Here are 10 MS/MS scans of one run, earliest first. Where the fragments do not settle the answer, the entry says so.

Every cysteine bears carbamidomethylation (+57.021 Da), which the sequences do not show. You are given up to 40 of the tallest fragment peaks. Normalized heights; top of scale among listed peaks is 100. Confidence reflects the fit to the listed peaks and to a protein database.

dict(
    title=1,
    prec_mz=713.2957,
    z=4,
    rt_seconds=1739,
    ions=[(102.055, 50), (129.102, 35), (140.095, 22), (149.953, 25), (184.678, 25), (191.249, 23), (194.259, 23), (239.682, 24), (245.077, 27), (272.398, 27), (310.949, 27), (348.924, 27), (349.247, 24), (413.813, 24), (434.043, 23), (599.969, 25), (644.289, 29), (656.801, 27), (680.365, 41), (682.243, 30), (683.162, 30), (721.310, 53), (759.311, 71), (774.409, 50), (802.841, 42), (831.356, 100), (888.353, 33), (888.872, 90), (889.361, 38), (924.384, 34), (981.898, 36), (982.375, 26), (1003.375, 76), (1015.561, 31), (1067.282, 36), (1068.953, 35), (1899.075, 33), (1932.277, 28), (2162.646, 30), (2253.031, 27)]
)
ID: KADEAEDEDADGYENHDGDGEGRVEK
Conf.: 0.90
Precursor error: +1.4 ppm
Residues whose order the peaks leave open: K1-E6, N15-D19, G20-K26
Ion assignments: 774.41 y7; 656.80 y12++; 721.31 y13++ +E; 802.84 y14++ +Y; 831.36 y15++ +G; 888.87 y16++ +D; 924.38 y17++ +A; 981.90 y18++ +D; 644.29 b6; 759.31 b7 +D; 888.35 b8 +E; 1003.38 b9 +D; 129.10 y1-H2O; 245.08 int(DE); 102.06 E immonium

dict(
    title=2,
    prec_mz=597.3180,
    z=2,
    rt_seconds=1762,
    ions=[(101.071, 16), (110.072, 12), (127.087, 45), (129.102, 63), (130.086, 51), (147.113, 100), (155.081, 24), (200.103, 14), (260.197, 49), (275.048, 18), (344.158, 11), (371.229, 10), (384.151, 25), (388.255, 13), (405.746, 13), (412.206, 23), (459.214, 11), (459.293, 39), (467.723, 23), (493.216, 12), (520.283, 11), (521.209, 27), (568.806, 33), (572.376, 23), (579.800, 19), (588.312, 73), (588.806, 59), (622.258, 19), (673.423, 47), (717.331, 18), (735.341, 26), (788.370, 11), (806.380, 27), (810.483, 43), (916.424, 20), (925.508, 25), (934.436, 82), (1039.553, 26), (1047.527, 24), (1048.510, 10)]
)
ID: GPNDHTIAQIK
Conf.: 0.99
Precursor error: +1.2 ppm
Residues whose order the peaks leave open: none
Ion assignments: 147.11 y1 +K; 260.20 y2 +I; 388.26 y3 +Q; 459.29 y4 +A; 572.38 y5 +I; 673.42 y6 +T; 810.48 y7 +H; 405.75 y7++; 925.51 y8 +D; 1039.55 y9 +N; 520.28 y9++; 568.81 y10++ +P; 155.08 b2 +GP; 384.15 b4 +ND; 521.21 b5 +H; 622.26 b6 +T; 735.34 b7 +I; 806.38 b8 +A; 934.44 b9 +Q; 467.72 b9++; 1047.53 b10 +I; 129.10 y1-H2O; 130.09 y1-NH3; 371.23 y3-NH3; 717.33 b7-H2O; 788.37 b8-H2O; 916.42 b9-H2O; 459.21 b9-NH3++; 127.09 a2; 493.22 a5; 588.31 p-H2O++; 588.81 p-NH3++; 200.10 int(AQ); 101.07 Q immonium; 110.07 H immonium

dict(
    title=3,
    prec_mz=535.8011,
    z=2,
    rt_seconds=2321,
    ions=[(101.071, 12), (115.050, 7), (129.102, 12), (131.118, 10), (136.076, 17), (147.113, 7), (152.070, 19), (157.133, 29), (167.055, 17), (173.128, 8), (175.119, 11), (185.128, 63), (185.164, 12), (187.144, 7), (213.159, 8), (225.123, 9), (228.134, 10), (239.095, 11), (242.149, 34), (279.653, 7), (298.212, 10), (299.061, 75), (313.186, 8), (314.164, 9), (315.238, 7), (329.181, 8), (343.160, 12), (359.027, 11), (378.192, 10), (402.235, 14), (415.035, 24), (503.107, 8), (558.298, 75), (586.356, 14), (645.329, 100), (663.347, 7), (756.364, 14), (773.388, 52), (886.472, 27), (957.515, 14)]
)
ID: IALQSPSGAAR
Conf.: 0.99
Precursor error: -0.3 ppm
Residues whose order the peaks leave open: P6-A10
Ion assignments: 175.12 y1 +R; 558.30 y6; 279.65 y6++; 645.33 y7 +S; 773.39 y8 +Q; 886.47 y9 +L; 957.52 y10 +A; 185.13 b2 +IA; 298.21 b3 +L; 314.16 y7-H2O++; 756.36 y8-NH3; 378.19 y8-H2O++; 157.13 a2; 242.15 int(LQ); 313.19 int(ALQ); 329.18 int(LQS); 101.07 Q immonium

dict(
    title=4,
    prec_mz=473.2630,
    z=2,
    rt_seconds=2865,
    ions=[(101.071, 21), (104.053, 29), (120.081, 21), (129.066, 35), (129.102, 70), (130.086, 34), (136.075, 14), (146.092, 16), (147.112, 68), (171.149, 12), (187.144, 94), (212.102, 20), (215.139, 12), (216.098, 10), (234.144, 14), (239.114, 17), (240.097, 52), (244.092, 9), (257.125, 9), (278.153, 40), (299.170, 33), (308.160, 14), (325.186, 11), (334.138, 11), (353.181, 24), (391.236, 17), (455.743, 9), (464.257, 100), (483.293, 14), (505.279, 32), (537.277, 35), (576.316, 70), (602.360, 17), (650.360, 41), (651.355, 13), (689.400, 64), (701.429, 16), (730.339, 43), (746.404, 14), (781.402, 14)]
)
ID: QQLANLMK
Conf.: 0.99
Precursor error: +0.1 ppm
Residues whose order the peaks leave open: none
Ion assignments: 147.11 y1 +K; 278.15 y2 +M; 391.24 y3 +L; 505.28 y4 +N; 576.32 y5 +A; 689.40 y6 +L; 257.13 b2 +QQ; 129.10 y1-H2O; 130.09 y1-NH3; 239.11 b2-H2O; 240.10 b2-NH3; 353.18 b3-NH3; 537.28 b5-H2O; 650.36 b6-H2O; 781.40 b7-H2O; 101.07 a1; 464.26 p-H2O++; 299.17 int(LAN); 104.05 M immonium

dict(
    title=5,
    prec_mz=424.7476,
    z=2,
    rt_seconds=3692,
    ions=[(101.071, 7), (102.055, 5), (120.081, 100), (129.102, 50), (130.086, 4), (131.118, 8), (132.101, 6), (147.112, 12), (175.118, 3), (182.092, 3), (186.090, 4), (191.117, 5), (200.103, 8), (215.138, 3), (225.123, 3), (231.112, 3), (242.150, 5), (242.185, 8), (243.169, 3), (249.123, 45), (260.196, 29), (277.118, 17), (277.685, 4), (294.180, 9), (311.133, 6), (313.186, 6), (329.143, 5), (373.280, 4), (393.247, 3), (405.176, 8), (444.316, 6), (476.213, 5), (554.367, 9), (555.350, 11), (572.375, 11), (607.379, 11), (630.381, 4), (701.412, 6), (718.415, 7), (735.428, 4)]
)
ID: FEQAIKL
Conf.: 0.99
Precursor error: +0.3 ppm
Residues whose order the peaks leave open: none
Ion assignments: 132.10 y1 +L; 260.20 y2 +K; 373.28 y3 +I; 444.32 y4 +A; 572.38 y5 +Q; 701.41 y6 +E; 277.12 b2 +FE; 405.18 b3 +Q; 476.21 b4 +A; 242.19 y2-H2O; 243.17 y2-NH3; 555.35 y5-NH3; 249.12 a2; 200.10 int(QA); 311.13 int(EQA-H2O); 313.19 int(QAI); 329.14 int(EQA); 101.07 Q immonium; 102.06 E immonium; 120.08 F immonium

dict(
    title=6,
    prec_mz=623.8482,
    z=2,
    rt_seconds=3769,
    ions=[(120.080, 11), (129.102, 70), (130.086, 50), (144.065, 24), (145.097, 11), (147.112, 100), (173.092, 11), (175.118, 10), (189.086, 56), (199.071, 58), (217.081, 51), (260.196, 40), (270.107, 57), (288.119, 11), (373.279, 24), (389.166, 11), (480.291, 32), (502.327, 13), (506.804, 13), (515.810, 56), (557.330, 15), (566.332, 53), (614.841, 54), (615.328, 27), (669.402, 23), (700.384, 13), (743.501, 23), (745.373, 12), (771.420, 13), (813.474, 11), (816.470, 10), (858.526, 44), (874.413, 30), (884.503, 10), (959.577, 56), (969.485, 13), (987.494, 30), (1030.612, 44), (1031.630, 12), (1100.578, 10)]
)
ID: DTATDKLELLK
Conf.: 0.99
Precursor error: +0.2 ppm
Residues whose order the peaks leave open: K6-L7
Ion assignments: 147.11 y1 +K; 260.20 y2 +L; 373.28 y3 +L; 502.33 y4 +E; 743.50 y6 +KL; 858.53 y7 +D; 959.58 y8 +T; 480.29 y8++; 1030.61 y9 +A; 515.81 y9++; 566.33 y10++ +T; 217.08 b2 +DT; 288.12 b3 +A; 389.17 b4 +T; 745.37 b7 +DKL; 874.41 b8 +E; 987.49 b9 +L; 1100.58 b10 +L; 129.10 y1-H2O; 130.09 y1-NH3; 506.80 y9-H2O++; 557.33 y10-H2O++; 199.07 b2-H2O; 270.11 b3-H2O; 969.49 b9-H2O; 189.09 a2; 614.84 p-H2O++; 615.33 p-NH3++; 145.10 int(TA-CO); 173.09 int(TA)

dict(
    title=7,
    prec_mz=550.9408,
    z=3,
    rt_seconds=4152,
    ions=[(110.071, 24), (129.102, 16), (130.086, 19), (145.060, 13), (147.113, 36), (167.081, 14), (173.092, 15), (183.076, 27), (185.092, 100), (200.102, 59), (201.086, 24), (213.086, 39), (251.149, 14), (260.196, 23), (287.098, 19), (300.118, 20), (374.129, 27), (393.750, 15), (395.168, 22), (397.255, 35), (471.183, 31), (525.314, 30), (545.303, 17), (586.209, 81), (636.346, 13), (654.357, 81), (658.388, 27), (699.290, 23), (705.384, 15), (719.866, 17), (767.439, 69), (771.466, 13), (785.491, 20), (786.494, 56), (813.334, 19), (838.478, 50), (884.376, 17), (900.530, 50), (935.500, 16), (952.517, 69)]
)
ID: DPSGNDINALEQHIK
Conf.: 0.75
Runners-up: PDSGNDINALEQHIK [0.25]
Ion assignments (best match): 147.11 y1 +K; 260.20 y2 +I; 397.26 y3 +H; 525.31 y4 +Q; 654.36 y5 +E; 767.44 y6 +L; 838.48 y7 +A; 952.52 y8 +N; 719.87 y13++; 213.09 b2 +DP; 300.12 b3 +S; 471.18 b5 +GN; 586.21 b6 +D; 699.29 b7 +I; 813.33 b8 +N; 884.38 b9 +A; 129.10 y1-H2O; 130.09 y1-NH3; 636.35 y5-H2O; 935.50 y8-NH3; 185.09 a2; 145.06 int(SG); 251.15 int(HI); 287.10 int(GND); 374.13 int(SGND); 395.17 int(EQH); 110.07 H immonium

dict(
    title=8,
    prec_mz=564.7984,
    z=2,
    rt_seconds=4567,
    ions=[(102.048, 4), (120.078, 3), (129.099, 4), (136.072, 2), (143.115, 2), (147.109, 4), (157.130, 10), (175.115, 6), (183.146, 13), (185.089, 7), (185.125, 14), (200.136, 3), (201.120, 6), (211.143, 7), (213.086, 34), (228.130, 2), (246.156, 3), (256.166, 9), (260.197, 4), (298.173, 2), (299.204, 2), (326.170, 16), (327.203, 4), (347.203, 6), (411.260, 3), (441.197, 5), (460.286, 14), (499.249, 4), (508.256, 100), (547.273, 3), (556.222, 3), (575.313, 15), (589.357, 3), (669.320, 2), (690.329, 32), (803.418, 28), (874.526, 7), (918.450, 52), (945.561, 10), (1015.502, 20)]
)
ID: LPDIDDLTAR
Conf.: 0.99
Precursor error: -0.0 ppm
Residues whose order the peaks leave open: I4-D5, A9-R10
Ion assignments: 246.16 y2 +AR; 347.20 y3 +T; 460.29 y4 +L; 575.31 y5 +D; 803.42 y7 +ID; 918.45 y8 +D; 1015.50 y9 +P; 508.26 y9++; 211.14 b2 +LP; 326.17 b3 +D; 499.25 y9-H2O++; 298.17 a3; 213.09 int(PD); 441.20 int(PDID); 556.22 int(PDIDD)
Further peaks fit a co-eluting peptide: LAAAITTLDIK [z=2] - 256.17 b3; 260.20 y2; 327.20 b4; 589.36 y5; 874.53 y8; 945.56 y9

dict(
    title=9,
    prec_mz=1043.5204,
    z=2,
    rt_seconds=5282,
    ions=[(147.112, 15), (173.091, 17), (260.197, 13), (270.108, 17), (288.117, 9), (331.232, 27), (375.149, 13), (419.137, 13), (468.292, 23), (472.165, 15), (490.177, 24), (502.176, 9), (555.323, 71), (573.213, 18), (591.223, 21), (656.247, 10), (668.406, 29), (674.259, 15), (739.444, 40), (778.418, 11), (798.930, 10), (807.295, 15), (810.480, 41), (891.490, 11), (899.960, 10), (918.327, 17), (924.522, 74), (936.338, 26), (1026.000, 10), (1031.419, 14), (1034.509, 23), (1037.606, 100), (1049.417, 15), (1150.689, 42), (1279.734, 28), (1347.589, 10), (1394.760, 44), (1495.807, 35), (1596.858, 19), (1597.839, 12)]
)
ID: ATDSDTTDEILNAAISHALK
Conf.: 0.99
Precursor error: +1.8 ppm
Residues whose order the peaks leave open: A1-T2
Ion assignments: 147.11 y1 +K; 260.20 y2 +L; 331.23 y3 +A; 468.29 y4 +H; 555.32 y5 +S; 668.41 y6 +I; 739.44 y7 +A; 810.48 y8 +A; 924.52 y9 +N; 1037.61 y10 +L; 1150.69 y11 +I; 1279.73 y12 +E; 1394.76 y13 +D; 1495.81 y14 +T; 1596.86 y15 +T; 798.93 y15++; 899.96 y17++ +SD; 173.09 b2 +AT; 288.12 b3 +D; 375.15 b4 +S; 490.18 b5 +D; 591.22 b6 +T; 807.30 b8 +TD; 936.34 b9 +E; 1049.42 b10 +I; 1347.59 b13 +LNA; 270.11 b3-H2O; 472.17 b5-H2O; 573.21 b6-H2O; 674.26 b7-H2O; 918.33 b9-H2O; 1031.42 b10-H2O; 1034.51 p-H2O++; 419.14 int(TDSD)

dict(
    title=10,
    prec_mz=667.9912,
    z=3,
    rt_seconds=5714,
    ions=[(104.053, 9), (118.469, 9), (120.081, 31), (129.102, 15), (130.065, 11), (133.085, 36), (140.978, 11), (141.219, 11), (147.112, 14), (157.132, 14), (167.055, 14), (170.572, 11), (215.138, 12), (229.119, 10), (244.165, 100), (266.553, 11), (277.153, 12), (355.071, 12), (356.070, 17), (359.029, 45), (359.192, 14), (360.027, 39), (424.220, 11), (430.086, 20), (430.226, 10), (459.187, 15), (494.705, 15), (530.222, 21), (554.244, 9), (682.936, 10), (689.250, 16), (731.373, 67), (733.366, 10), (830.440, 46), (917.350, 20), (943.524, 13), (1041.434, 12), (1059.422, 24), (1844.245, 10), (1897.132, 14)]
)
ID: MENQDAIDAAIVGMLADPK
Conf.: 0.99
Precursor error: -1.5 ppm
Residues whose order the peaks leave open: M1-A6, I7-D8, G13-L15
Ion assignments: 147.11 y1 +K; 244.17 y2 +P; 359.19 y3 +D; 430.23 y4 +A; 731.37 y7 +GML; 830.44 y8 +V; 943.52 y9 +I; 689.25 b6; 917.35 b8 +ID; 1059.42 b10 +AA; 129.10 y1-H2O; 1041.43 b10-H2O; 229.12 int(ID); 104.05 M immonium

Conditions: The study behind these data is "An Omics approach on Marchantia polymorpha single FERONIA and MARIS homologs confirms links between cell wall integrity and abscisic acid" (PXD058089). Sample source (organism): Marchantia polymorpha. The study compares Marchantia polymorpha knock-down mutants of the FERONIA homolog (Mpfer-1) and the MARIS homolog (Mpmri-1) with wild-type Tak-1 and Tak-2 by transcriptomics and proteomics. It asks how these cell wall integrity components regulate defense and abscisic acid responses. Recorded for this sample: run type: fraction series; material: thallus with rhizoids; pooled conditions: Tak-1, Tak-2, Mpfer-1, Mpmri-1; extract: strong cation exchange fractionation; fraction: SCX fraction 6. The digesting enzyme was trypsin. Fragment spectra were generated by HCD and measured on Q Exactive Plus.